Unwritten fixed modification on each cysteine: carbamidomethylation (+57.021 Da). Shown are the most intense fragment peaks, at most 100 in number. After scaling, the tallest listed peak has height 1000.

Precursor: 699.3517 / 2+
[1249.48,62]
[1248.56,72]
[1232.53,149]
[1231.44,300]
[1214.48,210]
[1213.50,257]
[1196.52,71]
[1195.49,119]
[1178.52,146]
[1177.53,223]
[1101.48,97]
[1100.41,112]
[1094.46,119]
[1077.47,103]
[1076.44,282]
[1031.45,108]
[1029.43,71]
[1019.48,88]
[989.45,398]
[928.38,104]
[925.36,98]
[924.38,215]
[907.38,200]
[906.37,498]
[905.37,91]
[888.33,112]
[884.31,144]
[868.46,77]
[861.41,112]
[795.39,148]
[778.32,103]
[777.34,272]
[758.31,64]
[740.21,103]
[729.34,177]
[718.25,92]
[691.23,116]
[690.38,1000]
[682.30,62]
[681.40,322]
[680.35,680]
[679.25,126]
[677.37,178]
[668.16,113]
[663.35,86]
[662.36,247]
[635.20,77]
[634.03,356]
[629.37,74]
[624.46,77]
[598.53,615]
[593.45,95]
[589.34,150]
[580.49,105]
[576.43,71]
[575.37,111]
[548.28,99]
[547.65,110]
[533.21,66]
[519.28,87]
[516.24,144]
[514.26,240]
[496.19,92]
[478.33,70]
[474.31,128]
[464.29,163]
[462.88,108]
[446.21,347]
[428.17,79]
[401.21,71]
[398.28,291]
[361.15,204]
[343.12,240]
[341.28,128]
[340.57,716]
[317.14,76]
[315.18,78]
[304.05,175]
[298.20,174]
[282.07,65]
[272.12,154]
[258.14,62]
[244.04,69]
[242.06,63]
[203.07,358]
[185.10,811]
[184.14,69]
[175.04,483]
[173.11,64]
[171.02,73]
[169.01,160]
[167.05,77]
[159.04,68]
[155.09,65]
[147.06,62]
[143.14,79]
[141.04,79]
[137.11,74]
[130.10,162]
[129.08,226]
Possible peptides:
1) MATGIEDSELR(+10)R(+10) | 99%
Molecular formula: C43[13C]12H96N10[15N]8O21S; Error: +0.4 ppm; Matched intensity: 51%; Bonds covered: 10 of 11; Source protein: Cullin-4A (CUL4A, Q13619)
Peak annotations: p-H2O++ 690.38, y1 185.10, y5 680.35, y10++ 598.53, a2 175.04, b2 203.07, y11++ 634.03, a5 or y3-H2O 446.21, y5 M+1 681.40, y6++ 398.28, y6-H2O or a8 777.34, b11 1213.50, y5-H2O 662.36, b4-H2O 343.12, y10-H2O 1177.53, y7 924.38, b11 M+1 1214.48, b4 361.15, b3 304.05, y3 464.29, y6 795.39, b5 474.31, y9 1094.46, y10 or b11-H2O 1195.49, y7++ 462.88, y7 M+1 925.36, y4 593.45, b7 718.25, y8-H2O or a10 1019.48, y8++ 519.28, y1-H2O 167.05, y11-H2O 1248.56, b10-H2O 1029.43, y11-H2O M+1 1249.48

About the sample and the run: The sample originates from Homo sapiens. Recorded on Orbitrap Fusion. The fragment scans are low resolution (about ±0.5 m/z).